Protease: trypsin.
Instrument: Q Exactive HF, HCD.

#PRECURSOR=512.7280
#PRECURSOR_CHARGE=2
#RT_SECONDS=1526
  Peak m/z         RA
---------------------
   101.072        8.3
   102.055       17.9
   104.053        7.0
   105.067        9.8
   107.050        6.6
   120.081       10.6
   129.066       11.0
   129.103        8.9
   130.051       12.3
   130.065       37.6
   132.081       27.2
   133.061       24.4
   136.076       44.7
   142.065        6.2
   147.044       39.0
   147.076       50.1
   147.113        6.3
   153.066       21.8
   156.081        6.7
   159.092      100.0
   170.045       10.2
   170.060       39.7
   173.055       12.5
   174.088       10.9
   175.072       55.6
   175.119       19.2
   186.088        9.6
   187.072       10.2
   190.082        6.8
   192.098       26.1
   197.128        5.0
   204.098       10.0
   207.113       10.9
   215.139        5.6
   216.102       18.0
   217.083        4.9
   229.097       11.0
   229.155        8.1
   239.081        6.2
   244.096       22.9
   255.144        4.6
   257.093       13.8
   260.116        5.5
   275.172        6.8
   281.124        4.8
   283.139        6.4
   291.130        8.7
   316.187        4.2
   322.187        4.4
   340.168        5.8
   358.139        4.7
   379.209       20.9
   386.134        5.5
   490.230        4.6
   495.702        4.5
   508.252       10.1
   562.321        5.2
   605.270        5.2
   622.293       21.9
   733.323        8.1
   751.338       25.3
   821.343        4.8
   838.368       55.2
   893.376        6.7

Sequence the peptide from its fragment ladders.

The neutral mass of the precursor (m/z 512.7280, 2+) is 1023.441 Da.

From a start of water plus a proton (19.018), the y ions read from the C-terminal end:
y1 175.119: +156.101 = R
y2 322.187: +147.068 = F
y3 379.209: +57.022 = G
y4 508.252: +129.043 = E
y5 622.293: +114.041 = N
y6 751.338: +129.045 = E
y7 838.368: +87.030 = S
Gap between the last y ion and the whole peptide (MH+): 186.08 = W

The match is the peptide WSENEGFR. Its calculated mass is 1023.441 Da.

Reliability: very high
Fragment assignments:
102.055	imm E
120.081	imm F
159.092	imm W
175.119	y(1)
322.187	y(2)
379.209	y(3)
508.252	y(4)
605.270	y(5)-NH3
622.293	y(5)
733.323	y(6)-H2O
751.338	y(6)
821.343	y(7)-NH3
838.368	y(7)